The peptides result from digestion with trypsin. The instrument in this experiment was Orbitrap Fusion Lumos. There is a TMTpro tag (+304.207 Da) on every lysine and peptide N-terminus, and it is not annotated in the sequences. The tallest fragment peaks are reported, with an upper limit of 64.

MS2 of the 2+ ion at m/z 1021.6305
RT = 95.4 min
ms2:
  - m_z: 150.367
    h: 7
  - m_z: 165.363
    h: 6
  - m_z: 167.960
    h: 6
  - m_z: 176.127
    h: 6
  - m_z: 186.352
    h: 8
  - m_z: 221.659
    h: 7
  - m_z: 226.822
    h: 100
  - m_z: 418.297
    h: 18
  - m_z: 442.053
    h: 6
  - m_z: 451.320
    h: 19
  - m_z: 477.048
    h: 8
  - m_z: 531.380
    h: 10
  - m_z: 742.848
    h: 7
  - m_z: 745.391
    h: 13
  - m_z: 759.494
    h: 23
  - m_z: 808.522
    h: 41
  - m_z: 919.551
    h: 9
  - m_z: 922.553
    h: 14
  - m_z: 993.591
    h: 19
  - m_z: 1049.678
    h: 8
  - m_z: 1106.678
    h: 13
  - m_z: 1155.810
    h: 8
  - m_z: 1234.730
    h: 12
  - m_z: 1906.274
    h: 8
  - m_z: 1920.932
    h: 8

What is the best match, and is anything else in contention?
LLLDYAIQPFLK
P(correct): 99%
Alternative assignments: none in contention

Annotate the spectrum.
451.320 [y1], 808.522 [y4], 1049.678 [y6], 418.297 [b1], 531.380 [b2], 759.494 [b4], 922.553 [b5], 993.591 [b6], 1106.678 [b7], 1234.730 [b8], 919.551 [y5-NH3]